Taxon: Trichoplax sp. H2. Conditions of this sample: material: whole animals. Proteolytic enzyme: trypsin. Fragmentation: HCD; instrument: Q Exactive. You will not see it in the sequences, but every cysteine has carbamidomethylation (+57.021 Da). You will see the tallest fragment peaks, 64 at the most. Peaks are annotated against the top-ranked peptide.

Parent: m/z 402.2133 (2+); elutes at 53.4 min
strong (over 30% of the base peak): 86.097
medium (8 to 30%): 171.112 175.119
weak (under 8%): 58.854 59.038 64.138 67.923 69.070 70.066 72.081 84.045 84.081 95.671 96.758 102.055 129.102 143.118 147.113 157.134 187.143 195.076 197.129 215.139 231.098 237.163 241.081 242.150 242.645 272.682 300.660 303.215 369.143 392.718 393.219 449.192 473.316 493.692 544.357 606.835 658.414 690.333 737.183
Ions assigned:
175.119	y(1) +R
449.192	y(3) +CN
690.333	y(6) +GAL
171.112	b(2) +IG
242.150	b(3) +A
143.118	a(2)
86.097	immonium L/I
Shortlist:
  IGALCNR [0.85]
Calculated monoisotopic mass: 802.4120 Da
Precursor error: +0.1 ppm
Intensity explained: 61%
Backbone bonds with an ion: 5 of 6